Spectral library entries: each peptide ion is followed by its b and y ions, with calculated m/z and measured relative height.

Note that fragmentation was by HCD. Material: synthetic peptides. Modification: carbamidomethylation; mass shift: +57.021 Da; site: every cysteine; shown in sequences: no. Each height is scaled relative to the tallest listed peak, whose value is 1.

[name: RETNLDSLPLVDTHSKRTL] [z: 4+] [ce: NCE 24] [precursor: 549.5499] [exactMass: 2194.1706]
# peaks
[633.8619, 1.00] (y11^2+)
[422.9103, 0.32] (y11^3+)
[816.3846, 0.16] (b7)
[501.2416, 0.09] (b4)
[132.1019, 0.08] (y1)
[733.9199, 0.08] (y13^2+)
[929.4687, 0.07] (b8)
[528.7935, 0.06] (y9^2+)
[408.6960, 0.06] (b7^2+)
[729.3526, 0.05] (b6)
[585.3355, 0.05] (y10^2+)
[614.3256, 0.04] (b5)
[421.7458, 0.03] (y7^2+)
[791.4334, 0.03] (y14^2+)
[389.2507, 0.03] (y3)
[365.1799, 0.02] (b6^2+)
[690.4039, 0.02] (y12^2+)
[307.6665, 0.02] (b5^2+)
[688.6993, 0.01] (b18^3+)
[479.2592, 0.01] (y8^2+)
[604.3777, 0.01] (y5)
[465.2380, 0.01] (b8^2+)
[957.5112, 0.01] (y8)
[741.4366, 0.01] (y6)
[460.6050, 0.01] (y12^3+)
[286.1510, 0.01] (b2)
[233.1496, 0.01] (y2)
$$$$

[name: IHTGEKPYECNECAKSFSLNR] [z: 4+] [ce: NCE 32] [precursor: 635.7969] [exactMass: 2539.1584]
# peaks
[251.1503, 1.00] (b2)
[764.0124, 0.99] (y19^3+)
[723.3784, 0.92] (y6)
[937.9116, 0.90] (y15^2+)
[489.2780, 0.26] (y4)
[608.2768, 0.23] (b10^2+)
[743.3323, 0.23] (y12^2+)
[807.8536, 0.19] (y13^2+)
[625.6102, 0.18] (y15^3+)
[851.4734, 0.17] (y7)
[889.3853, 0.15] (y14^2+)
[730.3298, 0.14] (y18^3+)
[668.3085, 0.13] (y16^3+)
[922.5105, 0.12] (y8)
[175.1190, 0.12] (y1)
[541.7742, 0.11] (y9^2+)
[663.3170, 0.10] (y11^2+)
[426.2403, 0.09] (y7^2+)
[352.1979, 0.09] (b3)
[1082.5411, 0.08] (y9)
[402.2459, 0.07] (y3)
[538.2620, 0.05] (b5)
[1001.9591, 0.05] (y16^2+)
[1325.6267, 0.05] (y11)
[461.7589, 0.04] (y8^2+)
[729.8195, 0.04] (b12^2+)
[809.6987, 0.04] (y20^3+)
[809.8348, 0.04] (b13^2+)
[606.2955, 0.03] (y10^2+)
[1485.6573, 0.03] (y12)
[289.1619, 0.03] (y2)
[665.2982, 0.03] (b11^2+)
[666.3569, 0.03] (b6)
[606.6030, 0.02] (b15^3+)
$$$$

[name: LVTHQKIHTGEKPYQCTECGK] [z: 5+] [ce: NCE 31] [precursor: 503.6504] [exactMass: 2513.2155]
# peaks
[364.1649, 1.00] (y3)
[734.3457, 0.62] (y18^3+)
[594.2552, 0.61] (y5)
[493.2075, 0.57] (y4)
[754.2858, 0.52] (y6)
[779.3372, 0.50] (y13^2+)
[213.1598, 0.49] (b2)
[688.6594, 0.38] (y17^3+)
[204.1343, 0.38] (y2)
[147.1128, 0.25] (y1)
[847.8667, 0.18] (y14^2+)
[882.3444, 0.15] (y7)
[587.6530, 0.15] (b15^3+)
[1142.4604, 0.14] (y9)
[622.8409, 0.12] (b11^2+)
[377.6465, 0.12] (y6^2+)
[645.9732, 0.11] (y16^3+)
[635.7814, 0.10] (y10^2+)
[479.2851, 0.10] (b8^2+)
[904.4088, 0.10] (y15^2+)
$$$$

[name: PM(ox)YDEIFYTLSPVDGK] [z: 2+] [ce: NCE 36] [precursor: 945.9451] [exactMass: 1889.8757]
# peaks
[515.2824, 1.00] (y5)
[245.0954, 0.72] (b2)
[319.1612, 0.44] (y3)
[523.1857, 0.39] (b4)
[204.1343, 0.36] (y2)
[602.3144, 0.34] (y6)
[652.2283, 0.26] (b5)
[408.1588, 0.22] (b3)
[816.4462, 0.18] (y8)
[147.1128, 0.10] (y1)
[715.3985, 0.10] (y7)
[979.5095, 0.10] (y9)
[1126.5779, 0.09] (y10)
[765.3124, 0.08] (b6)
$$$$

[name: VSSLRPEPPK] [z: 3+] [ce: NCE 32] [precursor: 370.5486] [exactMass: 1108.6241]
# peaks
[341.2183, 1.00] (y3)
[244.1656, 0.75] (y2)
[505.7851, 0.41] (y9^2+)
[147.1128, 0.17] (y1)
[462.2691, 0.16] (y8^2+)
[187.1077, 0.11] (b2)
[723.4148, 0.08] (y6)
[567.3137, 0.07] (y5)
[836.4988, 0.03] (y7)
[769.4203, 0.03] (b7)
[418.7531, 0.02] (y7^2+)
[362.2110, 0.01] (y6^2+)
[923.5309, 0.01] (y8)
[470.2609, 0.01] (y4)
[385.2138, 0.01] (b7^2+)
[482.2665, 0.01] (b9^2+)
[272.1661, 0.01] (b5^2+)
$$$$

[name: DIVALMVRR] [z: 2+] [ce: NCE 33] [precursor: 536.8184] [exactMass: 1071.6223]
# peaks
[175.1190, 1.00] (y1)
[479.3050, 0.28] (y8^2+)
[229.1183, 0.24] (b2)
[422.7629, 0.17] (y7^2+)
[328.1867, 0.17] (b3)
[745.4501, 0.12] (y6)
[844.5186, 0.12] (y7)
[399.2238, 0.09] (b4)
[561.3290, 0.09] (y4)
[674.4130, 0.08] (y5)
[373.2287, 0.06] (y6^2+)
[430.2885, 0.05] (y3)
$$$$